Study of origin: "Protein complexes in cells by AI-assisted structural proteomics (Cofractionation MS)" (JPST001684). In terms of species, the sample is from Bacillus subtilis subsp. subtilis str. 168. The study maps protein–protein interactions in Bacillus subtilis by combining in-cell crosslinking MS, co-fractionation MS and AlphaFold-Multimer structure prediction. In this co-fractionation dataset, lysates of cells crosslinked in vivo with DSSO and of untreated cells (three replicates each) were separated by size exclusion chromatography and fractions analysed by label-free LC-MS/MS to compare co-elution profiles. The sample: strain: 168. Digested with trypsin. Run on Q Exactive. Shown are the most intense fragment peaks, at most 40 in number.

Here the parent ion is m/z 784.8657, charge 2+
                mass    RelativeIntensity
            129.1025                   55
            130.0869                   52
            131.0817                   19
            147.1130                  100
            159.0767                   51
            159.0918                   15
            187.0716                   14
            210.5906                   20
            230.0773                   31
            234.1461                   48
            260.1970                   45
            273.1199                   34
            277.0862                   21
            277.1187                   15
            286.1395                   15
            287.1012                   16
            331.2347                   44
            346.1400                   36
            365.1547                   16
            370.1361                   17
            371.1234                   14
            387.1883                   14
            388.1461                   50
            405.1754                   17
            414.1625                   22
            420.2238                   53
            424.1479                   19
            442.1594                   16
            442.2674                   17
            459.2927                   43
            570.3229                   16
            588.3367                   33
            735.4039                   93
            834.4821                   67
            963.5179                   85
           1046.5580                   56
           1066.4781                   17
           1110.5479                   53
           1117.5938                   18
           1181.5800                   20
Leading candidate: TGNDAM[+15.9949]EVFEQALK (prob. 99%)
Modified residues: oxidation on M6
Elemental formula: C66H105N17O25S
Calculated mass: 1567.7188 Da
Precursor mass error: -1.3 ppm
Share of listed intensity explained: 75%
Protein match: Small ribosomal subunit protein uS7 (rpsG, P21469)
Organism: Bacillus subtilis
Precursor neutral mass: 1567.717 Da
Ion assignments: 147.1130: y1; 735.4039: y6; 963.5179: y8; 1046.5580: y9-CH4SO; 129.1025: y1-H2O; 1110.5479: y9; 130.0869: y1-NH3; 159.0767: b2; 388.1461: b4; 260.1970: y2; 331.2347: y3; 459.2927: y4; 273.1199: b3; 588.3367: y5; 230.0773: int(ND); 277.0862: int(M[+15.9949]E); 1181.5800: y10; 131.0817: a2; 1117.5938: y10-CH4SO; 405.1754: int(FEQ); 370.1361: b4-H2O; 442.2674: y4-NH3; 442.1594: b5-NH3; 287.1012: int(GND); 570.3229: y5-H2O; 277.1187: int(FE); 187.0716: int(DA); 371.1234: b4-NH3